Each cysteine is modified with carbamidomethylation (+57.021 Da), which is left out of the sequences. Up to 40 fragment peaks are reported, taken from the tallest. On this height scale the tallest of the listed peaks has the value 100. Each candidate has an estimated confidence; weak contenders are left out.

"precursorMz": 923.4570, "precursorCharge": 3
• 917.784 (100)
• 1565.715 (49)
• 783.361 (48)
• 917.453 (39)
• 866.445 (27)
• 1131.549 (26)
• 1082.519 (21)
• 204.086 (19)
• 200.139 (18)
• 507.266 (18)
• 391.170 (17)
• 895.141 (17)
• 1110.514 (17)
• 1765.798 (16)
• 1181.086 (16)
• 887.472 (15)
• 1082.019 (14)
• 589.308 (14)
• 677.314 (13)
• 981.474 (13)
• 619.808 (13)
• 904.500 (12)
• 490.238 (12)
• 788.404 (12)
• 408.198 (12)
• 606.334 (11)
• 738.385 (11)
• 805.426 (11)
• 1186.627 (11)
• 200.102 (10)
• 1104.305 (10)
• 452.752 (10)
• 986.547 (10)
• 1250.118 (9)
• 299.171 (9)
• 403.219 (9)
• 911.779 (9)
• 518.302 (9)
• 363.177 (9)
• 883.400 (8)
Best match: QAAHVVAQVVAEPDDKEDQGYGTGKR, 0.99
Mass error: -1.2 ppm
Intensity explained: 86%
Cleavages seen: 14 of 25
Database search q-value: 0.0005
Source protein: Myosin heavy chain V (MyoV, Q9U487)
Observed mass: 2767.349 Da
Matched peaks: 917.78 precursor-17(3+), 1565.72 y14, 783.36 y14(2+), 917.45 precursor-18(3+), 866.45 y8, 1131.55 y21(2+), 1082.52 y20(2+) M+1, 507.27 b5, 391.17 b4-17, 1110.51 y10, 1765.80 y16, 1181.09 y22(2+), 887.47 b9-17, 1082.02 y20(2+), 589.31 b6-17, 981.47 y9, 619.81 y11(2+), 904.50 b9, 490.24 b5-17, 788.40 b8-17, 408.20 b4, 606.33 b6, 738.39 y7, 805.43 b8, 1186.63 b12-17, 200.10 b2, 452.75 b9(2+), 986.55 b10-17, 299.17 VAQ internal, 403.22 b8(2+), 518.30 y5, 883.40 y16(2+)

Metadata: Species in the dataset: Homo sapiens and Doryteuthis pealeii. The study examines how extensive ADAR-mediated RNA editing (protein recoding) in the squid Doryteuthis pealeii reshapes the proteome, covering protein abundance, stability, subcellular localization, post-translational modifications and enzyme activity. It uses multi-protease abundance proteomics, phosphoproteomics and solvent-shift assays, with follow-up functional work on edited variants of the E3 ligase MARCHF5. Proteins were cut into peptides with trypsin. Acquisition: HCD on Orbitrap Exploris 480.